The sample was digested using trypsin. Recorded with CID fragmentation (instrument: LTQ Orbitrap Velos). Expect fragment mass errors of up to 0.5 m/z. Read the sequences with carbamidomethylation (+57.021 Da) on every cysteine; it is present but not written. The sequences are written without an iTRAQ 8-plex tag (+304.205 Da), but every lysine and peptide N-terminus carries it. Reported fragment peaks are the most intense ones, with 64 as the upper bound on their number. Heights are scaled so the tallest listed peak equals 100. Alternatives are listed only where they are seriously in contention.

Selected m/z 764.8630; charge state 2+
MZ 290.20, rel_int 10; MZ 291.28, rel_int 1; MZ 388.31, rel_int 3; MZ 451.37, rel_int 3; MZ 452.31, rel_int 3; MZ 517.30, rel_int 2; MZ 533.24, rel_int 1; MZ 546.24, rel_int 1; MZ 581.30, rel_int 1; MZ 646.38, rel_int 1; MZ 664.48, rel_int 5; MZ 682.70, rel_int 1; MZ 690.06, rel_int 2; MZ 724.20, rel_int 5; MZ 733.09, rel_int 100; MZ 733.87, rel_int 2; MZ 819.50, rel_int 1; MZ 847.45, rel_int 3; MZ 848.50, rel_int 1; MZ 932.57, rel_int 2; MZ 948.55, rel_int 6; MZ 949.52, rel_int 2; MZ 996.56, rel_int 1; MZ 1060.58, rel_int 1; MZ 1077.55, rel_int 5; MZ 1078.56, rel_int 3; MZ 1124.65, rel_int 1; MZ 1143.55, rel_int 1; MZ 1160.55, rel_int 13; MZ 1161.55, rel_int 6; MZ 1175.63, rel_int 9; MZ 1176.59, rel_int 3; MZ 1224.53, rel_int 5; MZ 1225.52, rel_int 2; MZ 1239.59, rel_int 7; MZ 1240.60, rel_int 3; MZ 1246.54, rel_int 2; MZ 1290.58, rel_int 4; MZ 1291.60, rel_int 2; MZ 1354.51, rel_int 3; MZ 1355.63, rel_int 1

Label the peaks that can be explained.
290.20: y2
533.24: y4
847.45: y7
948.55: y8
1077.55: y9
452.31: b1
581.30: b2
996.56: b6
1124.65: b7
1239.59: b8
1354.51: b9
388.31: y3-17
664.48: b3-18
848.50: y7 isotope
949.52: y8 isotope
1078.56: y9 isotope
1240.60: b8 isotope
1355.63: b9 isotope

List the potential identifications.
M[Oxidation]ETSNLQDDR
Probability correct: 99%
Next best: n/a

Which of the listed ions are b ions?
b1, b2, b6, b7, b8 and b9.